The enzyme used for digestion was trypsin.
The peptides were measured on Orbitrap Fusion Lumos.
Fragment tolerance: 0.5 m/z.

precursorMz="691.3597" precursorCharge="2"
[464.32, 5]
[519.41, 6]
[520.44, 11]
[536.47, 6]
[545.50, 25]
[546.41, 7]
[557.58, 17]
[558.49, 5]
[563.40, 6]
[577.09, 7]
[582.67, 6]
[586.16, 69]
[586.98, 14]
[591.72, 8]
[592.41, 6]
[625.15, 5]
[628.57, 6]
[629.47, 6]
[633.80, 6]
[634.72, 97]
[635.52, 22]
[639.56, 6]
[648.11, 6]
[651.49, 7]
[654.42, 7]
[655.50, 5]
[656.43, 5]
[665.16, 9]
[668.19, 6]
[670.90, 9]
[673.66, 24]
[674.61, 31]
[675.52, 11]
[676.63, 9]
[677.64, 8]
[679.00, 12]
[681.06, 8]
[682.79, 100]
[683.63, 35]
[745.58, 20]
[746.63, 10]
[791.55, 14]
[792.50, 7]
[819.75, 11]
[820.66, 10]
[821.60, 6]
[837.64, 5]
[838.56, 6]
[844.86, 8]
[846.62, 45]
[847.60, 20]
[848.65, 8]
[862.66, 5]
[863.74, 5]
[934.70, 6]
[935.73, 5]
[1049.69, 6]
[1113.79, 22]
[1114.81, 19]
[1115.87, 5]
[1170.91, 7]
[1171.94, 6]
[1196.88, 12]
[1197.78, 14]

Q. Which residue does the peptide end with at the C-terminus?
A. The residue is arginine (R).

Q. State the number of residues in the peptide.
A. Peptide length = 14 residues.

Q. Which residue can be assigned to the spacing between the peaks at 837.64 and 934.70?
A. Spacing 97.06 -> proline (P), residue mass 97.05.

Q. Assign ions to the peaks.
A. 519.41 b6-NH3 | 536.47 b6 | 545.50 y5 | 546.41 y5 iso1 | 557.58 y11++ | 586.16 y12++ | 634.72 y13++ | 674.61 y6 | 675.52 y6 iso1 | 682.79 precursor-H2O++ | 745.58 y7 | 746.63 y7 iso1 | 837.64 b9 | 846.62 y8 | 847.60 y8 iso1 | 934.70 b10 | 1113.79 y11 | 1170.91 y12 | 1171.94 y12 iso1

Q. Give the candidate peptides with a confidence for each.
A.
* NPGPGITAEPSSVR	0.99

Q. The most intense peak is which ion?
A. Ion precursor-H2O++ is the peak at m/z 682.79: the whole peptide after loss of water.

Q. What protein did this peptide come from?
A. Xaa-Pro aminopeptidase P (SELMODRAFT_445942, D8SMI4), residues 17 to 30 (shared; other genes: 3).

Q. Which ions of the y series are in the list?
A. y5, y6, y7, y8, y11, y12 and y13.

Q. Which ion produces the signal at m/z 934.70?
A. The peak at m/z 934.70 is b10: the first 10 residues (NPGPGITAEP), charge 1+.